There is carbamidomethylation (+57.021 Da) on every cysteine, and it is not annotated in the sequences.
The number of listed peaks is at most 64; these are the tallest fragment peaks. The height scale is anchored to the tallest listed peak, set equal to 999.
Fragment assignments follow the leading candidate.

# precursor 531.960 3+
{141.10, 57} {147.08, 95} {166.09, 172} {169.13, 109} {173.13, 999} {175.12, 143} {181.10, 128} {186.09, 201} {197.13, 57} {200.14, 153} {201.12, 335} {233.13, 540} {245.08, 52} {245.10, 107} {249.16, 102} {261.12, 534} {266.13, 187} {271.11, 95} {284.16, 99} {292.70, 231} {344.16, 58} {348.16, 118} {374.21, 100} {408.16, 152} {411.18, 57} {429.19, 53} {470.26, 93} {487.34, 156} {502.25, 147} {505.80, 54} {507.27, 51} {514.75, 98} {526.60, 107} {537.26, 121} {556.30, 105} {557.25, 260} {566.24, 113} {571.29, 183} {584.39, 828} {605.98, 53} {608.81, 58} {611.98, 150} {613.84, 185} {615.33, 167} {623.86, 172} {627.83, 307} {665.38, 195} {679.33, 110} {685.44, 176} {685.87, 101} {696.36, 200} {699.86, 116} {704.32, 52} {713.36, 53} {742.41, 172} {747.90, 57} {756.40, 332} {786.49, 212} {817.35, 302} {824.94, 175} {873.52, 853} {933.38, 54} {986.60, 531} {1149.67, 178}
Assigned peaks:
y_1 +R	175.12
y_4 +AKL	487.34
y_5 +P	584.39
y_5 2+	292.70
y_6 +T	685.44
y_7 +T	786.49
y_8 +S	873.52
y_9 +I	986.60
y_10 +Y	1149.67
y_11 2+ +P	623.86
b_2 +TV	201.12
b_3 +M[+15.9949]	348.16
y_3-NH3 2+	200.14
b_3-CH4SO	284.16
a_2	173.13
PY-CO internal	233.13
M[+15.9949]P internal	245.10
PY internal	261.12
PYI internal	374.21
M[+15.9949]PY internal	408.16
Peptide: TVM[+15.9949]PYISTTPAKLR, 99%
Mods: oxidation on M3
Calculated mass: 1592.8596 Da
Explained intensity: 54%
Bonds covered: 10 of 13
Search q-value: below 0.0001
Species: Mus musculus
Observed mass: 1592.858 Da

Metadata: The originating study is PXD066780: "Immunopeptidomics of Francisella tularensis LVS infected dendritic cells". The peptides were analyzed without enzymatic digestion. What were the spectra measured on? Q Exactive.